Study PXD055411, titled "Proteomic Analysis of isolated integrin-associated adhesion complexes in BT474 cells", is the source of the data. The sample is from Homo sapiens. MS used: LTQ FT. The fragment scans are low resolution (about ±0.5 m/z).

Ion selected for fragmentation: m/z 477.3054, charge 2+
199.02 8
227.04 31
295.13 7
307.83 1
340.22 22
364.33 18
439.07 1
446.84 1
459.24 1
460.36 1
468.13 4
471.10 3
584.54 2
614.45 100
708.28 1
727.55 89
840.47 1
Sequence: LLIKEPPK(ox) (confidence 0.70) / LLIPRWR (confidence 0.20)
More than one peptide fits the precursor and some of the fragments.
Measured neutral mass: 952.596 Da
Labelled peaks for the leading candidate: 614.45 (y5); 727.55 (y6 +I); 364.33 (y6++); 227.04 (b2 +LL); 340.22 (b3 +I); 199.02 (a2)